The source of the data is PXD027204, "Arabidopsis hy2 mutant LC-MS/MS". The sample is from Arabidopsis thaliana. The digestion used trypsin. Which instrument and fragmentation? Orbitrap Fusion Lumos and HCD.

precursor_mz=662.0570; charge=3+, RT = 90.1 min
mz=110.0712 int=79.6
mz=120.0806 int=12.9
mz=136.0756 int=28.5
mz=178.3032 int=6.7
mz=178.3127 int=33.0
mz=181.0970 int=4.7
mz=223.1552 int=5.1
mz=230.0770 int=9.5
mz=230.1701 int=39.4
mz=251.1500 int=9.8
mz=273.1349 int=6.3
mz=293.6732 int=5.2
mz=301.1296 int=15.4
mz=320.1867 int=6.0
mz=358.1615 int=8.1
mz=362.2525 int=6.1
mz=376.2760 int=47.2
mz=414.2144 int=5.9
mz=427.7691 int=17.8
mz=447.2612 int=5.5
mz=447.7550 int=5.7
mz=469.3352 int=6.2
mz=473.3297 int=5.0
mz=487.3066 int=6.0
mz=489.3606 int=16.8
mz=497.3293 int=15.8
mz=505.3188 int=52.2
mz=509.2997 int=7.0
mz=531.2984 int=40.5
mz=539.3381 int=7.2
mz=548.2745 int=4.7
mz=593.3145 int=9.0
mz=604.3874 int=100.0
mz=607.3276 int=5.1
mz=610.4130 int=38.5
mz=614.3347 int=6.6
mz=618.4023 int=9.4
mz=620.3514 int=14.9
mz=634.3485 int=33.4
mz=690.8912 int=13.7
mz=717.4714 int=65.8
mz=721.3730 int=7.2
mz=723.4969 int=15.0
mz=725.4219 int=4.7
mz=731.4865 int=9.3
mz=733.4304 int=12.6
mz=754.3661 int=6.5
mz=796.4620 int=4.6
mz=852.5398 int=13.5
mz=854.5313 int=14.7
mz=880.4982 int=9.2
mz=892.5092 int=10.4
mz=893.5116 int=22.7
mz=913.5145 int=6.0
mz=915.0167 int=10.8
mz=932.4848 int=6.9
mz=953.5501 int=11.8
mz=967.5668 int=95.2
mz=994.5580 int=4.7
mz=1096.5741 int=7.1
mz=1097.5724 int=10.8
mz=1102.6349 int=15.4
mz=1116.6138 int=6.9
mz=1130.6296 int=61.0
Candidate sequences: {"(+229.16)-GPILLEDYHLVEK(+229.16)": "firm"}
Modifications: a TMT 6/10/11-plex tag on the N-terminus and a TMT 6/10/11-plex tag on K13
Monoisotopic mass: 1983.1447 Da
Precursor mass error: +2.3 ppm
Matched intensity: 69%
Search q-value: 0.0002
Neutral mass: 1983.149 Da
Stretches of unproven order: G1-I3
Peaks accounted for: immonium H at 110.0712 | immonium Y at 136.0756 | int(HL-CO) at 223.1552 | intact tag at 230.1701 | int(HL) at 251.1500 | int(YH-CO) at 273.1349 | int(YH) at 301.1296 | int(LED) at 358.1615 | y1 at 376.2760 | int(YHL) at 414.2144 | y5(2+) at 427.7691 | a3 at 469.3352 | y2-H2O at 487.3066 | b3 at 497.3293 | y2 at 505.3188 | y6(2+) at 509.2997 | y3 at 604.3874 | b4 at 610.4130 | b9(2+) at 634.3485 | b10(2+) at 690.8912 | y4 at 717.4714 | b5 at 723.4969 | b6 at 852.5398 | y5 at 854.5313 | b7 at 967.5668 | a8 at 1102.6349 | b8 at 1130.6296